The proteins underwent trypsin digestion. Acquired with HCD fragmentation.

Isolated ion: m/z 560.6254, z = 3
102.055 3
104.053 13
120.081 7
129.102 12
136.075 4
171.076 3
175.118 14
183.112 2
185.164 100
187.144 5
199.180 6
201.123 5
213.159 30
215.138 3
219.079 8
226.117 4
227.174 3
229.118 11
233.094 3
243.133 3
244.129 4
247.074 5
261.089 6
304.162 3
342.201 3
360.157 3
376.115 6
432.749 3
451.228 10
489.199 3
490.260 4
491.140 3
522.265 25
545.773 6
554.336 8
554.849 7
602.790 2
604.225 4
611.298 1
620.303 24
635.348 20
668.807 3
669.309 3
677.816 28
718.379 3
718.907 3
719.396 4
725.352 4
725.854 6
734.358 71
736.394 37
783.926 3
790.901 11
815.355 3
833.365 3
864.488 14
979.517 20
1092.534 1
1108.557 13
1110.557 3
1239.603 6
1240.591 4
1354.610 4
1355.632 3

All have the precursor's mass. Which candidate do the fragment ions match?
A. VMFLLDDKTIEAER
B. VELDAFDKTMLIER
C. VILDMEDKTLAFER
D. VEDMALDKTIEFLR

VILDMEDKTLAFER, option C.

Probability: 0.99
Matched peaks:
immonium E: 102.06
immonium M: 104.05
immonium F: 120.08
y1: 175.12
a2: 185.16
int(TL-28): 187.14
int(IL-28): 199.18
int(LD-28): 201.12
b2: 213.16
int(TL): 215.14
int(DM-28): 219.08
y3^2+: 226.12
int(IL): 227.17
int(LD): 229.12
int(ME-28): 233.09
int(DK): 244.13
int(DM): 247.07
int(ME): 261.09
y2: 304.16
int(ILD): 342.20
int(LDM): 360.16
int(DME): 376.12
y7^2+: 432.75
y3: 451.23
int(LDME): 489.20
y8^2+: 490.26
int(DMED): 491.14
y4: 522.27
y9-18^2+: 545.77
y10-18^2+: 611.30
y10^2+: 620.30
y5: 635.35
y11-18^2+: 668.81
y11-17^2+: 669.31
y11^2+: 677.82
y6-18: 718.38
y12-18^2+: 725.35
y12-18^2+ iso1: 725.85
y12^2+: 734.36
y6: 736.39
y13^2+: 790.90
y7: 864.49
y8: 979.52
y9: 1108.56
y10: 1239.60